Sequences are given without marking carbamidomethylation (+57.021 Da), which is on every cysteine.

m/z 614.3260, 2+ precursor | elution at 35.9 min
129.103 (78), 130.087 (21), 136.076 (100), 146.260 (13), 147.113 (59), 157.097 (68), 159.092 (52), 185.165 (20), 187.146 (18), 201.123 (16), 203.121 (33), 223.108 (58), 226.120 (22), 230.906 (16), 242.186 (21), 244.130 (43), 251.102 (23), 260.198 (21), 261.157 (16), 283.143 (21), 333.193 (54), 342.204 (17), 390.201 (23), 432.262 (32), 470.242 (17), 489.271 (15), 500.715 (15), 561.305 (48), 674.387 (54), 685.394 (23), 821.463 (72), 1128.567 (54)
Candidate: VGSYFIEVWK
Chance of being right: 0.99
Alternatives: -
Theoretical neutral mass: 1226.6336 Da
Precursor error: +3.2 ppm
Bonds covered: 9 of 9
Assignments: 129.103 (a2) | 130.087 (y1-NH3) | 136.076 (imm. Y) | 147.113 (y1) | 157.097 (b2) | 159.092 (imm. W) | 223.108 (internal SY-CO) | 226.120 (b3-H2O) | 244.130 (b3) | 251.102 (internal SY) | 333.193 (y2) | 342.204 (internal IEV) | 390.201 (internal FIE) | 432.262 (y3) | 489.271 (internal FIEV) | 561.305 (y4) | 674.387 (y5) | 821.463 (y6) | 1128.567 (y9)

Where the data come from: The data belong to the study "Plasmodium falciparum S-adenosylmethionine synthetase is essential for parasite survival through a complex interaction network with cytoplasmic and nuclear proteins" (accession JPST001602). The sample: organism: Plasmodium falciparum; strain: NF54; extract: streptavidin pull-down of biotinylated proteins; method: nanoLC-MS/MS Orbitrap Exploris 480 DDA positive mode. Proteins were proteolysed with trypsin. The technique used to fragment the peptides was HCD.